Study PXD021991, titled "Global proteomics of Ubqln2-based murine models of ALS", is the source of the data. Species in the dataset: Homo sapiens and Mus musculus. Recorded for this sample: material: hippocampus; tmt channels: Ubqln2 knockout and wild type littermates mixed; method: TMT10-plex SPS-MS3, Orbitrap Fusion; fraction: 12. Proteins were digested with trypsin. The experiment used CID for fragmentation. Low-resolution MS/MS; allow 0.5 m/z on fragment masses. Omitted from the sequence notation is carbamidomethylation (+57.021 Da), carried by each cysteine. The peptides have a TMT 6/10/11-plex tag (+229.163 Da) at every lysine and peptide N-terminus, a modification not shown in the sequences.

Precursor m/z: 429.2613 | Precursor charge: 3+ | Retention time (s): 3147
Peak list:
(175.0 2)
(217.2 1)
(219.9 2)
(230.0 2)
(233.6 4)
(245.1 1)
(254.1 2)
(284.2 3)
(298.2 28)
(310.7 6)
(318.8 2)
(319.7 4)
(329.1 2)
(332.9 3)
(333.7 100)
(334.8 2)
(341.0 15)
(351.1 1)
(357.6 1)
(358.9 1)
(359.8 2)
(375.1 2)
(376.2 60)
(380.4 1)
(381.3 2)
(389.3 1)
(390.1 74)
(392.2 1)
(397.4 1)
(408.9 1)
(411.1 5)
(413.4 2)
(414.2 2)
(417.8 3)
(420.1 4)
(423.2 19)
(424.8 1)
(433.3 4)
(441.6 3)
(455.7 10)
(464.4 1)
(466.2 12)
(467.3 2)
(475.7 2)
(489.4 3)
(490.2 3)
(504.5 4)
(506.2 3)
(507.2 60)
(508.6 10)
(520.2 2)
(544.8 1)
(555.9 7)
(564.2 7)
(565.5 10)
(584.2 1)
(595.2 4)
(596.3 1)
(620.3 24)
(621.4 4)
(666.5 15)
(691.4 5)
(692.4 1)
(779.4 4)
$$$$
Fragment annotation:
233.6  b2++
254.1  y2++
298.2  b3++
310.7  y3++
333.7  b4++
376.2  y1
390.1  b5++
423.2  p-H2O+++
455.7  b6++
466.2  b2
467.3  b2 isotope
490.2  y2-NH3
507.2  y2
595.2  b3
596.3  b3 isotope
620.3  y3
621.4  y3 isotope
666.5  b4
691.4  y4
692.4  y4 isotope
779.4  b5
Rank 1: VHEALMK (prob. 0.99)
Monoisotopic mass: 1284.7630 Da
Mass error: -0.7 ppm
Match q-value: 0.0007
Measured neutral mass: 1284.762 Da
Stretches of unproven order: V1-H2